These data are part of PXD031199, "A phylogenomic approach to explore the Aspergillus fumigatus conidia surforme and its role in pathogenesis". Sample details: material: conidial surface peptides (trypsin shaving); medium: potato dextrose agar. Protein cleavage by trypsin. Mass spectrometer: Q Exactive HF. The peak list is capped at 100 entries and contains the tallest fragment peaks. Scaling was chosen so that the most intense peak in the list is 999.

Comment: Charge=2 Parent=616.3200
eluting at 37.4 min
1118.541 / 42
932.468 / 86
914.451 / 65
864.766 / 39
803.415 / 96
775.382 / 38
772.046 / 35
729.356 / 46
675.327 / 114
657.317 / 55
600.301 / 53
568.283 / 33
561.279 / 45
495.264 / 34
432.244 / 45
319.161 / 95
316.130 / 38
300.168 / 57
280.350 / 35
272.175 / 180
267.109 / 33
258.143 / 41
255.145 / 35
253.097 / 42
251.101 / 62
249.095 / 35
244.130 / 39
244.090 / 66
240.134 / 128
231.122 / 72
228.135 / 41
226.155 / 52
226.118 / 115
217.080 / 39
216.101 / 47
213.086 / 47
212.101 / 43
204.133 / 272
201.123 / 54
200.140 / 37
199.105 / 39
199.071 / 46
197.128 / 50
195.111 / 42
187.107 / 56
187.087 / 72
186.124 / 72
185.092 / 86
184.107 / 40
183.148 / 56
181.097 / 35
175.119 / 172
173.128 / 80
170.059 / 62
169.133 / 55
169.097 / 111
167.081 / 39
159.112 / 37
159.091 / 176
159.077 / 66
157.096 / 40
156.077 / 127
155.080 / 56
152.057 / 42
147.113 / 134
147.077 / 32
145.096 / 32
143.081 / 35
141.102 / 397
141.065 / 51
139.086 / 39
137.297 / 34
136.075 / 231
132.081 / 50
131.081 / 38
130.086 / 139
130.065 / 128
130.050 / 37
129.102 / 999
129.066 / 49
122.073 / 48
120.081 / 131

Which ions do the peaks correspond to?
m/z 147.113: y1 +K
m/z 204.133: y2 +G
m/z 319.161: y3 +D
m/z 432.244: y4 +I
m/z 561.279: y5 +E
m/z 675.327: y6 +N
m/z 803.415: y7 +K
m/z 932.468: y8 +E
m/z 1118.541: y9 +W
m/z 300.168: b2 +LW
m/z 129.102: y1-H2O
m/z 130.086: y1-NH3
m/z 186.124: y2-H2O
m/z 187.107: y2-NH3
m/z 657.317: y6-H2O
m/z 914.451: y8-H2O
m/z 272.175: a2
m/z 159.091: W immonium

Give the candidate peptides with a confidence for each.
LWEKNEIDGK, 99%

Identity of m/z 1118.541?
At m/z 1118.541 the ion is y9, which denotes the last 9 residues (WEKNEIDGK), charge 1+.

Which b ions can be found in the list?
b2.